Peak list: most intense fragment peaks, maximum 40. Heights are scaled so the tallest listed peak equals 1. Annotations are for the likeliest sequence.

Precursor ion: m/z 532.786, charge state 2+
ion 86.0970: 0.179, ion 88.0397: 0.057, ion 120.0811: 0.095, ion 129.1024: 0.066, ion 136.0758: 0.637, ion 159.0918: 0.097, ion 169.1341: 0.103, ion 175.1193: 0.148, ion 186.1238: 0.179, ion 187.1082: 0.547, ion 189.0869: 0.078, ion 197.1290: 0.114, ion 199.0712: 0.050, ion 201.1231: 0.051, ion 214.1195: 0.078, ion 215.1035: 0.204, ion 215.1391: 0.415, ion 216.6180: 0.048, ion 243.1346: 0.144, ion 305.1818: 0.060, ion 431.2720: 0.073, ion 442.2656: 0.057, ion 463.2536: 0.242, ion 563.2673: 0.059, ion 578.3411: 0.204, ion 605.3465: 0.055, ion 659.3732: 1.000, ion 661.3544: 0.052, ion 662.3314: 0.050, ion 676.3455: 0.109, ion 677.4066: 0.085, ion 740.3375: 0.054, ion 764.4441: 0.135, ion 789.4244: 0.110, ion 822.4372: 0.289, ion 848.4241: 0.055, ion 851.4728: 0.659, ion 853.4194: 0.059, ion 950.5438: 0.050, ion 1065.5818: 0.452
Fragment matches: [(86.0970, "imm. L/I"), (129.1024, "y(1)-H2O"), (136.0758, "imm. Y"), (169.1341, "internal PV-CO"), (186.1238, "y(2)-H2O"), (187.1082, "y(2)-NH3"), (197.1290, "internal PV"), (215.1391, "a(2)"), (243.1346, "b(2)"), (305.1818, "y(3)"), (463.2536, "y(5)"), (659.3732, "y(7)"), (822.4372, "y(8)")]
Candidate: EIYPVSATGK
Estimated probability: 90%
Modifications: none
Formula: C48H77N11O16
Share of listed intensity explained: 55%
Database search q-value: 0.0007
Taxon: Homo sapiens
Precursor neutral mass: 1063.557 Da

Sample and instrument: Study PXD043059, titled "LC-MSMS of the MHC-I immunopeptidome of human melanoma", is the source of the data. The sample was prepared from Homo sapiens. Conditions of this sample: extract: MHC class I immunoprecipitated peptides. The samples were not digested with a protease. The spectra were recorded on orbitrap.